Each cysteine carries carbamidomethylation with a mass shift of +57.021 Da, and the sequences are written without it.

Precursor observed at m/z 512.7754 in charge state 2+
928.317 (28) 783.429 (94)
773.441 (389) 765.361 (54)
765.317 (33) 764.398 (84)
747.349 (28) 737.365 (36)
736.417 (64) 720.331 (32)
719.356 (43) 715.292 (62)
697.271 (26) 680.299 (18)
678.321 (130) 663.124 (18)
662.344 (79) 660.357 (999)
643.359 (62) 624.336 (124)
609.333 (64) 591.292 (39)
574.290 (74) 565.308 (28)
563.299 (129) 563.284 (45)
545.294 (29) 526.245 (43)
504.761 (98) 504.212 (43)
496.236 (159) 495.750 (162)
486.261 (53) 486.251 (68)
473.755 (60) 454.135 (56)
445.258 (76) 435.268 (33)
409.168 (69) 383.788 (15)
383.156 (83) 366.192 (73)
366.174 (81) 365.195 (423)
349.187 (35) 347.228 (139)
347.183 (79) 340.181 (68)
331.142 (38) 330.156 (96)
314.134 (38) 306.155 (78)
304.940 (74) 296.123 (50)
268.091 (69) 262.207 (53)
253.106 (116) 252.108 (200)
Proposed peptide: NHIPESSLK [0.99]
PTMs: none; Molecular formula: C44H73N13O15; Monoisotopic mass: 1023.5349 Da; Error: +1.3 ppm; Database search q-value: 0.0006; Precursor neutral mass: 1023.536 Da
Peak assignments: 252.108 b2; 296.123 PES-18 internal; 314.134 PES internal; 347.183 b3-18; 347.228 y3; 365.195 b3; 545.294 y5-18; 563.299 y5; 591.292 b5; 660.357 y6; 678.321 b6; 747.349 b7-18; 765.361 b7; 773.441 y7

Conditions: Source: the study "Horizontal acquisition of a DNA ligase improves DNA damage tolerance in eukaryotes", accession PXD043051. The sample was obtained from Adineta vaga. Protease used: trypsin. Instrument of acquisition: timsTOF Pro.